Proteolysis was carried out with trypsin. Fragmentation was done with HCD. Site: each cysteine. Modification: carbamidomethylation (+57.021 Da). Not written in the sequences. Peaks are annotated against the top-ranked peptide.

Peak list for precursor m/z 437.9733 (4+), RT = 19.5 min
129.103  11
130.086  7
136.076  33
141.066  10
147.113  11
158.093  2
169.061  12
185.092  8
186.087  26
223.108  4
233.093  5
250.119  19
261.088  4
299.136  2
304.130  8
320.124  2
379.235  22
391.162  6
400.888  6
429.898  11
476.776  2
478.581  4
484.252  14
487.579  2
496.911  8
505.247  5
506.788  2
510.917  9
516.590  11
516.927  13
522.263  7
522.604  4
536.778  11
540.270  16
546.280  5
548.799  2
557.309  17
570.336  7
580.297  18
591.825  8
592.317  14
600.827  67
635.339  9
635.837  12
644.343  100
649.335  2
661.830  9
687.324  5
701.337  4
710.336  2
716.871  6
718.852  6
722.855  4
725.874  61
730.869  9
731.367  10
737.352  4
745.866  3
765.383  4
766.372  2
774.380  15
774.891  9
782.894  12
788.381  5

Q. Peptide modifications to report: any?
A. Yes, it carries acetylation on the N-terminus.

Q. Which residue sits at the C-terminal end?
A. K, that is, lysine.

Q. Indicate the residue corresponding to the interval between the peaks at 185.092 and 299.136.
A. They sit 114.044 apart, and that matches asparagine (N) (residue mass 114.043).

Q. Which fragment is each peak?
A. 147.113 (y1+ +K), 506.788 (y8++), 557.309 (y9++ +T), 600.827 (y10++ +S), 400.888 (y10+++), 644.343 (y11++ +S), 429.898 (y11+++), 725.874 (y12++ +Y), 484.252 (y12+++), 782.894 (y13++ +N), 522.263 (y13+++), 185.092 (b2+ +(+42.01)-AA), 299.136 (b3+ +N), 129.103 (y1-H2O+), 130.086 (y1-NH3+), 548.799 (y9-NH3++), 591.825 (y10-H2O++), 592.317 (y10-NH3++), 635.339 (y11-H2O++), 716.871 (y12-H2O++), 774.380 (y13-NH3++), 158.093 (int AN-CO), 186.087 (int AN), 136.076 (immonium Y), 635.837 (y11-H2O++ M+1)

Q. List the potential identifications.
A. (+42.01)-AANYSSTSTRREHVK
Match probability: 0.99

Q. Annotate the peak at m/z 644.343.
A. m/z 644.343 = y11++; the last 11 residues (SSTSTRREHVK), charge 2+.

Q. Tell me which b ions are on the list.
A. b2 and b3.